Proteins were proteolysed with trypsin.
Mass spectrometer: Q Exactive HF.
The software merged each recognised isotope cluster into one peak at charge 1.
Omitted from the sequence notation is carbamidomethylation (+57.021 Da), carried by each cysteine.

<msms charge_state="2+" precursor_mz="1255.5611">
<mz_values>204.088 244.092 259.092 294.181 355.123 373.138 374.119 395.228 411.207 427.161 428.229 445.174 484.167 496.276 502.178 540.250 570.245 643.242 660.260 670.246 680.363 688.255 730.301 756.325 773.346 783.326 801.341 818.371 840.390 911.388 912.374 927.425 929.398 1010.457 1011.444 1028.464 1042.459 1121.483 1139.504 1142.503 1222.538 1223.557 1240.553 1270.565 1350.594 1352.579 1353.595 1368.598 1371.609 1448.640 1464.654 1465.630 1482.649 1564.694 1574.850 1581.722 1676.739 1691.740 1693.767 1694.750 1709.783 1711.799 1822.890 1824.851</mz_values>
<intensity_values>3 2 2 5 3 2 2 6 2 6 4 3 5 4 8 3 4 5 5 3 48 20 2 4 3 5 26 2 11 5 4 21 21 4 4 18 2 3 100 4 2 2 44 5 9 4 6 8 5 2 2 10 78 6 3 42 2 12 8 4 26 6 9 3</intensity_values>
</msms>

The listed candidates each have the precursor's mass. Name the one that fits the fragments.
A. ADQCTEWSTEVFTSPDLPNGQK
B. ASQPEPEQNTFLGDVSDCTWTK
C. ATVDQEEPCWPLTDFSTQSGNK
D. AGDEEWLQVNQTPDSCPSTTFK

D: AGDEEWLQVNQTPDSCPSTTFK. Per candidate, the matched b and y ions number 0 for A, 0 for B, 1 for C and 24 for D.

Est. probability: 99%
Fragment assignments:
mz,ion
244.09,b3
259.09,int(EE)
294.18,y2
355.12,b4-H2O
373.14,b4
374.12,int(DEE)
395.23,y3
427.16,int(EEW-H2O)
428.23,int(WLQ)
445.17,int(EEW)
484.17,b5-H2O
496.28,y4
502.18,b5
660.26,a6
670.25,b6-H2O
680.36,y6
688.26,b6
773.35,a7
783.33,b7-H2O
801.34,b7
840.39,y7
911.39,b8-H2O
912.37,b8-NH3
927.43,y8
929.40,b8
1010.46,b9-H2O
1011.44,b9-NH3
1028.46,b9
1042.46,y9
1121.48,y10-H2O
1139.50,y10
1142.50,b10
1222.54,y11-H2O
1240.55,y11
1270.57,b11
1350.59,y12-H2O
1353.60,b12-H2O
1368.60,y12
1371.61,b12
1464.65,y13-H2O
1465.63,y13-NH3
1482.65,y13
1564.69,y14-NH3
1581.72,y14
1709.78,y15
1822.89,y16